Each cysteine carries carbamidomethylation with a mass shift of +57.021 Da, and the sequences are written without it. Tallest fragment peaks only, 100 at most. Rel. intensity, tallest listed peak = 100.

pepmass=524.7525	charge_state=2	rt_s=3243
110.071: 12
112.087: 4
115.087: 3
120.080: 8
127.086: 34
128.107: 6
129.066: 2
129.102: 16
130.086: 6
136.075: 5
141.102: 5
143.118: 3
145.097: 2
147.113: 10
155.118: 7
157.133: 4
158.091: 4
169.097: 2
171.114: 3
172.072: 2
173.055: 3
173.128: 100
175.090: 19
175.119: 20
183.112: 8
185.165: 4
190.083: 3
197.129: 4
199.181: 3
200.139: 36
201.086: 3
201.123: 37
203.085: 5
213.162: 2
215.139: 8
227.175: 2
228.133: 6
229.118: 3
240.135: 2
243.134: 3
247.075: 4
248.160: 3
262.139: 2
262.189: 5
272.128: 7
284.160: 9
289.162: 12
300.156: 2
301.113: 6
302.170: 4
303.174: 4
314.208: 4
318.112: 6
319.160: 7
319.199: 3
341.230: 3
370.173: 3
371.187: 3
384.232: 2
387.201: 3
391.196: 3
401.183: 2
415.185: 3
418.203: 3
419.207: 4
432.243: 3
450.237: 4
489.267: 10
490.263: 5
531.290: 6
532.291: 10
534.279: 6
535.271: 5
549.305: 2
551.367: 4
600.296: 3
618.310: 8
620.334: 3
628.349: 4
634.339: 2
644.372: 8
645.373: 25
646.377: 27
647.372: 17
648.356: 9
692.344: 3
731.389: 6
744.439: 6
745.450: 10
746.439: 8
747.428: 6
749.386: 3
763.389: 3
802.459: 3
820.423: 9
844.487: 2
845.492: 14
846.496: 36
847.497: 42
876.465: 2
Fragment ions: 129.102 y1-H2O; 130.086 y1-NH3; 147.113 y1; 175.090 a2; 203.085 b2; 262.139 y2; 318.112 b3; 319.160 y3; 432.243 y4; 489.267 y5; 600.296 y6-H2O; 618.310 y6; 731.389 y7
Ranking:
* AMDIEGLGDK (confidence 0.90)
Modified residues: none; Molecular formula: C43H73N11O17S; Mass error: -0.2 ppm; Backbone bonds with an ion: 8 of 9; Order taken from the database: A1-M2
Another precursor seems to contribute: NIAEAVMTAK [z=2] - 228.133 b2; 319.199 y3; 450.237 y4; 549.305 y5; 749.386 y7; 820.423 y8

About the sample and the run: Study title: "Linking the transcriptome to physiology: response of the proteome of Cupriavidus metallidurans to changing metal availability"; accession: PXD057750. The biological material was derived from Cupriavidus metallidurans CH34. Experimental condition: medium: Tris-buffered mineral salt medium with sodium gluconate. The digestion used trypsin. For these measurements the instrument was Orbitrap Exploris 480 and fragmentation was done by HCD.